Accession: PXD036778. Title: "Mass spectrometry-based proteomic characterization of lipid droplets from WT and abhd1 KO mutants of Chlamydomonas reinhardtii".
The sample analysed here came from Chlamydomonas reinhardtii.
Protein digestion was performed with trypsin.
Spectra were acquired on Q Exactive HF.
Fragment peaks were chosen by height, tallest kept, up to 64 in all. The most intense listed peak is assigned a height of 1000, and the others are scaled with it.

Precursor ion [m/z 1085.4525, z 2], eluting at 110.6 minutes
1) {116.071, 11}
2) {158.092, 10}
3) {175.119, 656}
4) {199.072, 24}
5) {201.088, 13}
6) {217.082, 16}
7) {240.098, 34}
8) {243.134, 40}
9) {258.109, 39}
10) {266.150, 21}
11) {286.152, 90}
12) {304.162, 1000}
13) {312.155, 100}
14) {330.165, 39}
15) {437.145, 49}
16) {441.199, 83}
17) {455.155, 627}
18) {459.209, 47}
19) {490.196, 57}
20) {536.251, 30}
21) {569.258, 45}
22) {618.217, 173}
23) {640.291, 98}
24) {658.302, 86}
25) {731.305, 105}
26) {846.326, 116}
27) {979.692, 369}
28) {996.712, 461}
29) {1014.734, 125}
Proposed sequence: ESLEQAEYNM[Oxidation]LDLYC[Trioxidation]ER
Certainty: very likely, 90%
Molecular formula: C89H136N22O37S2 | Monoisotopic mass: 2168.8878 Da | Mass error: +1.2 ppm | Explained intensity: 78% | Cleavages seen: 10 of 16 | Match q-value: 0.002
Peak identities: 175.119 y1 | 304.162 y2 | 455.155 y3 | 618.217 y4 | 731.305 y5 | 846.326 y6 | 217.082 b2 | 330.165 b3 | 459.209 b4 | 658.302 b6 | 158.092 y1-NH3 | 286.152 y2-H2O | 437.145 y3-H2O | 199.072 b2-H2O | 312.155 b3-H2O | 441.199 b4-H2O | 569.258 b5-H2O | 640.291 b6-H2O | 201.088 AE internal | 240.098 EQ-H2O internal | 243.134 LE internal | 258.109 EQ internal | 490.196 NM[Oxidation]LD internal